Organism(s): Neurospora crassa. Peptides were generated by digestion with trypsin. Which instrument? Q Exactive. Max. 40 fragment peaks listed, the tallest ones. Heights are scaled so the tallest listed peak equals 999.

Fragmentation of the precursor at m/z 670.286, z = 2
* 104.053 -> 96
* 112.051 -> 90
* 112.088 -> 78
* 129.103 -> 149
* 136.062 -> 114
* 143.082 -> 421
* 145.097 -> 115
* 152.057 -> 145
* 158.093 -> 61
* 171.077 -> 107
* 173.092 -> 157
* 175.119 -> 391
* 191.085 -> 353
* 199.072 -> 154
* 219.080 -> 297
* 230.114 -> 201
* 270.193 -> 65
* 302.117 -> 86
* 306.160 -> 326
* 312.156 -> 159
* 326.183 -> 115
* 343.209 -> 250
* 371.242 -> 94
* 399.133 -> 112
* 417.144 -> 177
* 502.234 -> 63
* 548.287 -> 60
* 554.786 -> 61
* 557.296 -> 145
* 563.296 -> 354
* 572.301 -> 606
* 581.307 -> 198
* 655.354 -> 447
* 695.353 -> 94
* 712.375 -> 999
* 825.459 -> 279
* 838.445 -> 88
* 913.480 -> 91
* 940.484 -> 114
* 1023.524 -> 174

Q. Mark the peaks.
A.
- immonium M, 104.053
- immonium R-NH3, 112.088
- y1-NH3, 158.093
- y1, 175.119
- a2, 191.085
- b2, 219.080
- b3-H3PO4, 302.117
- y3-NH3, 326.183
- y3, 343.209
- b4-H3PO4, 417.144
- y6, 655.354
- y7-NH3, 695.353
- y7, 712.375
- y8, 825.459
- y9, 940.484
- y10-H3PO4, 1023.524

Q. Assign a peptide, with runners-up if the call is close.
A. SMT[Phospho]DLGPNTPAR - 99%

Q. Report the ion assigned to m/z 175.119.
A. It is y1 at m/z 175.119: the last residue (R), charge 1+.